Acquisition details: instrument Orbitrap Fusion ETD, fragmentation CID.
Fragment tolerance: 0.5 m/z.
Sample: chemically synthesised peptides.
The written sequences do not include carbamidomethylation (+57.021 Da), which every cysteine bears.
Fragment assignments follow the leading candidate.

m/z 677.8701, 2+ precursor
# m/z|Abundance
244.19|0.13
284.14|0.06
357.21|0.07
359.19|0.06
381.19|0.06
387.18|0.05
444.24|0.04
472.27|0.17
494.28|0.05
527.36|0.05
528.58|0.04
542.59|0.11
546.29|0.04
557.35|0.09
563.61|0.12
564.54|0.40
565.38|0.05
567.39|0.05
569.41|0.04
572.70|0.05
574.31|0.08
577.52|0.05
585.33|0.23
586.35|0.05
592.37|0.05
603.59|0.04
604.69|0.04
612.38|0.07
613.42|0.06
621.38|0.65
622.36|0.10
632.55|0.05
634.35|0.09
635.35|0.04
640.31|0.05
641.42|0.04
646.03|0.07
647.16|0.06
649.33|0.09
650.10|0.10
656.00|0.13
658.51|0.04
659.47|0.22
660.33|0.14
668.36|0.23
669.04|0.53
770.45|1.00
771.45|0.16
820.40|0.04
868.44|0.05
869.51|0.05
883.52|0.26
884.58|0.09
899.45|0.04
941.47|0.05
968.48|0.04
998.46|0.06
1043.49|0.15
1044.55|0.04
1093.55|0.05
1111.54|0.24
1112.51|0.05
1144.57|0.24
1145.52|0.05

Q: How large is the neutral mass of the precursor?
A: Neutral mass: 1353.726 Da; formula: (m/z − 1.00728) × 2.

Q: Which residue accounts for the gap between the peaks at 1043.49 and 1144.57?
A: Gap 101.08: threonine (T), residue mass 101.05.

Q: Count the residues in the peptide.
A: Residue count: 12.

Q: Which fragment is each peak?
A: y2 (244.19), a3 (284.14), y3 (357.21), a4 (444.24), b4 (472.27), a5 (557.35), b5-18 (567.39), y5 (574.31), b5 (585.33), b5 iso1 (586.35), y11(2+) (621.38), precursor-18(2+) (669.04), y7 (770.45), y7 iso1 (771.45), y8 (883.52), y8 iso1 (884.58), b8 (941.47), b9 (998.46), y9 (1043.49), y9 iso1 (1044.55), b10-18 (1093.55), b10 (1111.54), b10 iso1 (1112.51), y10 (1144.57), y10 iso1 (1145.52)

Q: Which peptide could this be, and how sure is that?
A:
  LPTCLPVCGLPK, 99%

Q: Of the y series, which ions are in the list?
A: y2, y3, y5, y7, y8, y9, y10 and y11.

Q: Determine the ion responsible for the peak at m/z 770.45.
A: m/z 770.45 is labelled y7, which refers to the last 7 residues (PVCGLPK), charge 1+.